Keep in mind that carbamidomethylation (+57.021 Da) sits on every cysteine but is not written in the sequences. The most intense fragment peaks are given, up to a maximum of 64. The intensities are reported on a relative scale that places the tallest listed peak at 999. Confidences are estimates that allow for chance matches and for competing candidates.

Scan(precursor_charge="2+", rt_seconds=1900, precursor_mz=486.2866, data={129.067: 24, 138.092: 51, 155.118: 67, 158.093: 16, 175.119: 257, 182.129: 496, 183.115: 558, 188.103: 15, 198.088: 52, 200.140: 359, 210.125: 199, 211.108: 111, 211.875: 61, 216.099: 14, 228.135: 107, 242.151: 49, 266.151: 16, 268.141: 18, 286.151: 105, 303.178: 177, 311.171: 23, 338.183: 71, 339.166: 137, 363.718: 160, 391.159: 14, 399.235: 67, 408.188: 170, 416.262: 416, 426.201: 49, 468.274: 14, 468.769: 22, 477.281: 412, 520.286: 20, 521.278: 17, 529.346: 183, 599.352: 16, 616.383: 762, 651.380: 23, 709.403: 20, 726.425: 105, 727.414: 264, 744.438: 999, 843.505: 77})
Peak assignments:
y6 744.438
y5 616.383
y3 416.262
parent-H2O^2 477.281
a2 200.140
y6-NH3 727.414
y1 175.119
b2-H2O 210.125
y4 529.346
y2 303.178
y6-H2O^2 363.718
b3-NH3 339.166
b2-NH3 211.108
b2 228.135
y6-H2O 726.425
y2-NH3 286.151
y7 843.505
b3-H2O 338.183
y3-NH3 399.235
internal QS-H2O 198.088
internal LQ 242.151
b4-NH3 426.201
b6-H2O 651.380
y5-NH3 599.352
y1-NH3 158.093
internal QS-CO 188.103
internal QS 216.099
Candidate: QVQSILQR (prob. 0.99)
Mods: none
Formula: C41H74N14O13
Precursor error: +2.7 ppm
Bond coverage: 7 of 7
Protein match: ATP synthase subunit beta (atpD, Q57B88)
Protein positions: 416-423
Order taken from the database: none

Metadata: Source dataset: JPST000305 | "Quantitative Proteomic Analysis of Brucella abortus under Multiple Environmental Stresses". The specimen is from Brucella abortus. Sample details: strain: 104-M; material: cells. The proteins had been digested by trypsin. The data come from Q Exactive.